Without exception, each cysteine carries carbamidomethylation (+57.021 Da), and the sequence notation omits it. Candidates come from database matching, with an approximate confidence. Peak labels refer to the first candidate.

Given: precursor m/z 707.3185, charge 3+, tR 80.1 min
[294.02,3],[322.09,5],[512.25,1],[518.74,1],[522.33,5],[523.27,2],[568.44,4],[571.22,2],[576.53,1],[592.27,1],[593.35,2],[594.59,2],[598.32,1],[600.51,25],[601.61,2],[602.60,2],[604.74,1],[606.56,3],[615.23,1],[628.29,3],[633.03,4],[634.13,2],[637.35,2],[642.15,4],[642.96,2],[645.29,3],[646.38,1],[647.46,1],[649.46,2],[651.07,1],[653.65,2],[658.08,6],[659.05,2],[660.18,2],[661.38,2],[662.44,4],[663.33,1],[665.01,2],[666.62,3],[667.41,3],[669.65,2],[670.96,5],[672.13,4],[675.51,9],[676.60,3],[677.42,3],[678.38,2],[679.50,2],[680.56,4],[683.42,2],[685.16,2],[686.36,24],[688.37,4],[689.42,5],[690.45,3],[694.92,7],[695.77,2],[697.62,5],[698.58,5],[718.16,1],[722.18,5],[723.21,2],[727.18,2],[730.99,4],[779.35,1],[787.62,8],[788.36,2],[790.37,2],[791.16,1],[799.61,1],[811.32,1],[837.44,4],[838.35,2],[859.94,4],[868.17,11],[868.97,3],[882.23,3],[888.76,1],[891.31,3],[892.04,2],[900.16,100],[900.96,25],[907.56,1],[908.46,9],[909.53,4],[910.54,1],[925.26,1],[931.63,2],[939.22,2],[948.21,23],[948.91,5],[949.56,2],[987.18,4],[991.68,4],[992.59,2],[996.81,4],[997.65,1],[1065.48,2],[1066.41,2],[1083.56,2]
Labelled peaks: none made
Interpretation: no confident match

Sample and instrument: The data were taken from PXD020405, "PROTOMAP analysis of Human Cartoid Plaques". Species of origin: Homo sapiens. The sample: material: carotid atherosclerotic plaque tissue; clinical group: carotid atherosclerosis; method: SDS-PAGE in-gel tryptic digest, label-free LC-MS/MS; fraction: gel band 2. The peptides come from proteins digested with trypsin. MS/MS fragmentation: CID. MS2 resolution: low (0.5 m/z tolerance).